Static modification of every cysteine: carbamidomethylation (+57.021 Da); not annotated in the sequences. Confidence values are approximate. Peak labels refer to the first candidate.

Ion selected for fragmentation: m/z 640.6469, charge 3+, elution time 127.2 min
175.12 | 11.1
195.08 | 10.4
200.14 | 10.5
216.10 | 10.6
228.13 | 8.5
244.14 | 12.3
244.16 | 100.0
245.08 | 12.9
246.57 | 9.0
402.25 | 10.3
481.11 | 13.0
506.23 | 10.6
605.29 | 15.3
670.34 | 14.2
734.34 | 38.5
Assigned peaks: 200.14 -> int(NI-28), 216.10 -> int(TN), 228.13 -> int(NI), 244.16 -> y2, 245.08 -> int(DE), 506.23 -> y4, 605.29 -> y5, 670.34 -> y6-64, 734.34 -> y6
Proposed sequence: QTDELTGLTNIEVM[+15.9949]DPK (fairly high)
Formula: C80H134N20O32S | Monoisotopic mass: 1918.9194 Da | Mass error: -0.3 ppm | Matched intensity: 77% | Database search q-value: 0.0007 | Protein's organism: Pseudomonas aeruginosa

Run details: Sample from Pseudomonas aeruginosa PAO1. The sample: material: cells; medium: M9 minimal medium; time: 16 h (mid-log phase). Peptides were produced with trypsin as the protease. Instrument: Q Exactive.